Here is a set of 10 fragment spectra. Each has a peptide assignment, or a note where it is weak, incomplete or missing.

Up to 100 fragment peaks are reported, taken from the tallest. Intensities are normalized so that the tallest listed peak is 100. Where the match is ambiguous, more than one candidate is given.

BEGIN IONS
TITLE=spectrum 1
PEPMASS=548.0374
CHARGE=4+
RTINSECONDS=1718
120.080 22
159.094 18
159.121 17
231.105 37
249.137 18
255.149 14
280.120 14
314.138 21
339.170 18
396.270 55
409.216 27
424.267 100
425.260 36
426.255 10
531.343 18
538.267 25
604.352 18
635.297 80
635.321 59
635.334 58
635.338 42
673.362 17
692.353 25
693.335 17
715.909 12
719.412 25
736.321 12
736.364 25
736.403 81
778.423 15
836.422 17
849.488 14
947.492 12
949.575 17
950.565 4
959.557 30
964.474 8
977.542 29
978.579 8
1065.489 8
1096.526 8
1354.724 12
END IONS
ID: RVPAPTNLQFTEVTPESFR - almost certain, 99%
Chemical formula: C98H153N27O30
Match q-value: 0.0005
Order taken from the database: R1-A4, P5-N7, F10-T11, S17-R19
Peak annotations:
y3 +SFR 409.216
y4 +E 538.267
y5 +P 635.321
y6 +T 736.364
y8 +EV 964.474
b4 424.267
b7 +PTN 736.403
b8 +L 849.488
b9 +Q 977.542
b12 +FTE 1354.724
b2-NH3^2+ 120.080
b6-H2O 604.352
b9-H2O 959.557
a4 396.270

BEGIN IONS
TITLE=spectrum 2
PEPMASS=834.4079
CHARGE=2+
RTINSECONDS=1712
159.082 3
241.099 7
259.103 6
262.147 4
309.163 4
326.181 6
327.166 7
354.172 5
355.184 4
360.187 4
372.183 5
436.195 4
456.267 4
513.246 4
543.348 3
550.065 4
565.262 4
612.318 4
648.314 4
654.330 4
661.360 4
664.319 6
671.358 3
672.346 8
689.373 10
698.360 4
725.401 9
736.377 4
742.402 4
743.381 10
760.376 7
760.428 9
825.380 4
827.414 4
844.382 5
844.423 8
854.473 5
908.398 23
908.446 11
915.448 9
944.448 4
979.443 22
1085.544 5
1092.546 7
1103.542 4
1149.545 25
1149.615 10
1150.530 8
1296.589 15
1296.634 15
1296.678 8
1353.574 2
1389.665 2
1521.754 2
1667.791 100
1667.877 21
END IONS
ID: GNSIFGLAPM[+15.9949]VSDTDK - highly likely, 90%
Chemical formula: C71H114N18O26S
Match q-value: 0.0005
Order taken from the database: G1-S3, G6-L7, P9-M10, S12-K16
Peak annotations:
y6 664.319
y8 +PM[+15.9949] 908.398
y9 +A 979.443
y11 +GL 1149.545
y12 +F 1296.634
b3 +GNS 259.103
b4 +I 372.183
b7 +FGL 689.373
b11 1103.542
b4-H2O 354.172
b7-H2O 671.358
b7-NH3 672.346
b8-H2O 742.402
b8-NH3 743.381
b11-H2O 1085.544
parent-H2O^2+ 825.380
parent 1667.791

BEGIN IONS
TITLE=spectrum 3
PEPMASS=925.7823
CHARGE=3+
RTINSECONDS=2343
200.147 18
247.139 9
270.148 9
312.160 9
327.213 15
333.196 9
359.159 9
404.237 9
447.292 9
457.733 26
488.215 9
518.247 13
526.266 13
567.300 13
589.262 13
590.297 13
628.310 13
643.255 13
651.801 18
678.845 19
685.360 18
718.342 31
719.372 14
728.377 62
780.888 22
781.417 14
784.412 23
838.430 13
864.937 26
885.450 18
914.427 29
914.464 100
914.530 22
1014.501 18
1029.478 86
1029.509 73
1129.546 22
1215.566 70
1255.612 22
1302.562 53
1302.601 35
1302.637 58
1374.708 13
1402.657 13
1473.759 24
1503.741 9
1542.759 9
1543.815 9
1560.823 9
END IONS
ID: NLVTEQVTESTATVSWDPVEADIDR - highly likely, 90%
Chemical formula: C118H187N31O46
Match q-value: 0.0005
Order taken from the database: N1-Q6, S10-V14, P18-V19, E20-A21, D22-R25
Peak annotations:
y4 518.247
y6 +EA 718.342
y8 +PV 914.464
y8^2+ 457.733
y9 +D 1029.478
y10 +W 1215.566
y11 +S 1302.601
y11^2+ 651.801
b6 685.360
b7 +V 784.412
b8 +T 885.450
b9 +E 1014.501
b14 1473.759
b12-H2O 1255.612
b15-H2O 1542.759
int. TEQ 359.159
int. VSWD 488.215

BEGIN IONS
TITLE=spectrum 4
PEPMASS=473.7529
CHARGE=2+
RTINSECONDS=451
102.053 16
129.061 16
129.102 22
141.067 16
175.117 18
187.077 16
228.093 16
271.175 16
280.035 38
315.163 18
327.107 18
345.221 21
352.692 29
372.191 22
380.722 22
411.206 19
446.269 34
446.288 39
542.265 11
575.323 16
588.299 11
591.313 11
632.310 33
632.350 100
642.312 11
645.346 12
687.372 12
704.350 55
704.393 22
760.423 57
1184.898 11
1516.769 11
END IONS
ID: GEKGETGLR - almost certain, 98%
Chemical formula: C38H67N13O15
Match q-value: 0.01
Order taken from the database: G1-E2, G7-L8
Peak annotations:
y1 +R 175.117
y3 +GL 345.221
y4 +T 446.269
y5 +E 575.323
y7 +KG 760.423
y7^2+ 380.722
b3 +GEK 315.163
b4 +G 372.191
y2-NH3 271.175

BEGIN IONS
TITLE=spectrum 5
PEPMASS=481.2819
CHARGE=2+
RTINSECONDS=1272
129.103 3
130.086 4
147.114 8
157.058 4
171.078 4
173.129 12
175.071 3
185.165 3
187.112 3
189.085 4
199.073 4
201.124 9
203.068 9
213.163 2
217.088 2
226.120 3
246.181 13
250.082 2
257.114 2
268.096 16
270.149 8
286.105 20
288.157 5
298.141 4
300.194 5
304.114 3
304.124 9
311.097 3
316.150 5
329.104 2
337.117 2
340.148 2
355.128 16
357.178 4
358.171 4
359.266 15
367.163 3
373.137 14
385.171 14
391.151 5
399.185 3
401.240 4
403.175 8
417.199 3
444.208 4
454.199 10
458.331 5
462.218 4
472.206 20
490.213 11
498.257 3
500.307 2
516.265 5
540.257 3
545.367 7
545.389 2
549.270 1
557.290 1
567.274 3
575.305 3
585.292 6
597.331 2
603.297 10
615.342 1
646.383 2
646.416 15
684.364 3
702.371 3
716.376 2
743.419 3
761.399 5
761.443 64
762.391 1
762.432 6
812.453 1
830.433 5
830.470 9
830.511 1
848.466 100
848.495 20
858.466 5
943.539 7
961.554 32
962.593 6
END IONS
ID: SIDSLSVLK - highly likely, 90%
Chemical formula: C42H76N10O15
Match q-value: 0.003
Order taken from the database: S1-I2
Peak annotations:
y1 +K 147.114
y3 +VL 359.266
y6 +SLS 646.416
y7 +D 761.443
b2 +SI 201.124
b3 +D 316.150
b4 +S 403.175
b5 +L 516.265
b6 +S 603.297
b7 +V 702.371
y1-H2O 129.103
y1-NH3 130.086
y7-H2O 743.419
b3-H2O 298.141
b4-H2O 385.171
b5-H2O 498.257
b6-H2O 585.292
b7-H2O 684.364
a2 173.129
a3 288.157
a6 575.305
parent 961.554
int. LSV 300.194

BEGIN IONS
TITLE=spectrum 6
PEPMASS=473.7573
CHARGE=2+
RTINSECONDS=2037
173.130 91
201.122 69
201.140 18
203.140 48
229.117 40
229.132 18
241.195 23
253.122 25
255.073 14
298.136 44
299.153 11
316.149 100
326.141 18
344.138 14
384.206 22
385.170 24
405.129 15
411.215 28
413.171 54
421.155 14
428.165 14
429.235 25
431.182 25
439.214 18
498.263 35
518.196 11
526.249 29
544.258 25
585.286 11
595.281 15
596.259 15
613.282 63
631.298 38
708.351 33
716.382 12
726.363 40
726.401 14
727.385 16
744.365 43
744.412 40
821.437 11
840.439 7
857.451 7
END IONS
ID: not identified

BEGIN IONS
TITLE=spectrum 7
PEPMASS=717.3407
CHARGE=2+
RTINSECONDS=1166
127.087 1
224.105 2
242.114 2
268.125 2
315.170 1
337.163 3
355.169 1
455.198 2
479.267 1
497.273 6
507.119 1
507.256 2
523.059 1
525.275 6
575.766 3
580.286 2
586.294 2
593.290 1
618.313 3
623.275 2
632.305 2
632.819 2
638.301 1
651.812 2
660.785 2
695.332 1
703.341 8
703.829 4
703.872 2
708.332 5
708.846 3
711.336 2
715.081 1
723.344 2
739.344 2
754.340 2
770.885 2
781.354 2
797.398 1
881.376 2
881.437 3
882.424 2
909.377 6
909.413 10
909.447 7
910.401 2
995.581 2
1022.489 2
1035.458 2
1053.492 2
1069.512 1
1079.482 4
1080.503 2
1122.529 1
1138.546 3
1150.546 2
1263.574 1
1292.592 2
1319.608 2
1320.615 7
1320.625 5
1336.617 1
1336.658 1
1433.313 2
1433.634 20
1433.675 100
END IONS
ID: unknown

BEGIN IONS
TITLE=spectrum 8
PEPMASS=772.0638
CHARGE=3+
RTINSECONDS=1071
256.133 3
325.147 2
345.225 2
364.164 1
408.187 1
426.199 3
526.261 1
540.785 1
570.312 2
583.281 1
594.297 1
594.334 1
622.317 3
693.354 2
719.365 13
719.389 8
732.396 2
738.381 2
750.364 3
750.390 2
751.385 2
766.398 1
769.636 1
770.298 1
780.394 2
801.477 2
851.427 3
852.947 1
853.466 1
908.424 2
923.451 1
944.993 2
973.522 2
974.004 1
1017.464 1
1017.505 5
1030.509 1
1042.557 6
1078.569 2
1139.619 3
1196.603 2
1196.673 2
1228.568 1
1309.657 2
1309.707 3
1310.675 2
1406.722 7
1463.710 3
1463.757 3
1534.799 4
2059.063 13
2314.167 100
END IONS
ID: unidentified

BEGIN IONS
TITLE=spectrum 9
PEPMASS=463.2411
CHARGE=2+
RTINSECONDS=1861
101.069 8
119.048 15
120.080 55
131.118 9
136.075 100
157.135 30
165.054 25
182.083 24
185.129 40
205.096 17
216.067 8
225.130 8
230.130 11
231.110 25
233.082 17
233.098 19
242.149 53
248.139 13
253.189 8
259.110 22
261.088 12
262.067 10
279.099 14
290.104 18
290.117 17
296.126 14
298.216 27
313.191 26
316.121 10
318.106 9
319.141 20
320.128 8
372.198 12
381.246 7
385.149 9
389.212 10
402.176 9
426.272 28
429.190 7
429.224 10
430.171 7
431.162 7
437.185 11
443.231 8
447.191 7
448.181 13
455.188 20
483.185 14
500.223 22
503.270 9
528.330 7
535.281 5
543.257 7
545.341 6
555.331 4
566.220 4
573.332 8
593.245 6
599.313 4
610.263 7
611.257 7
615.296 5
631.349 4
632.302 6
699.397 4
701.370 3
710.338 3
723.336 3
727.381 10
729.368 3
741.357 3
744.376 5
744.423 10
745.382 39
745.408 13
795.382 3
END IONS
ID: not identified

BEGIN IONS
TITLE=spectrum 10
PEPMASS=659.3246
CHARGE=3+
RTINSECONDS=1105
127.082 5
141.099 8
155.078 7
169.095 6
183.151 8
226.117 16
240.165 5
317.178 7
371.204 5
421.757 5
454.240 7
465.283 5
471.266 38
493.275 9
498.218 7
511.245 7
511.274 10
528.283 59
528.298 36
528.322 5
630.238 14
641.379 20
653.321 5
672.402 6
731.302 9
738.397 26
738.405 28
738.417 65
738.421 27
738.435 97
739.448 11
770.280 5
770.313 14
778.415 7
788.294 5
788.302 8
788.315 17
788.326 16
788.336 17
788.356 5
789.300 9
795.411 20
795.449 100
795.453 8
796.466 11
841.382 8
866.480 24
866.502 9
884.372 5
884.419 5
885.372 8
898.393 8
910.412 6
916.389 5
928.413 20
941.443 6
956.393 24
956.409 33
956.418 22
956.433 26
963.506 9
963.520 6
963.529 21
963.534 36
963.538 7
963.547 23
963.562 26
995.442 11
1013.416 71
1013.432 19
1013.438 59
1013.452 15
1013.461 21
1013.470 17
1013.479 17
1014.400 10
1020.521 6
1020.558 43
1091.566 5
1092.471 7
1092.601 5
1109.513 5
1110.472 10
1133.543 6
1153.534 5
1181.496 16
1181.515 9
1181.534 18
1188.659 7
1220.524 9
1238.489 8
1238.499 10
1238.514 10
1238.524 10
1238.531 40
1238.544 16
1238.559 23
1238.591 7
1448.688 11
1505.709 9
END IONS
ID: none found

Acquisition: Derived from Mus musculus. PFA-fixed, EDTA-decalcified cryosections, laser microdissection; SDS extraction, in-gel trypsin digestion; nanoLC C18 40-min gradient on TripleTOF 5600+, data-dependent acquisition, triplicate injections; Mascot search, spectral counting. Proteolysis: trypsin. Mass spectrometer: TripleTOF 5600.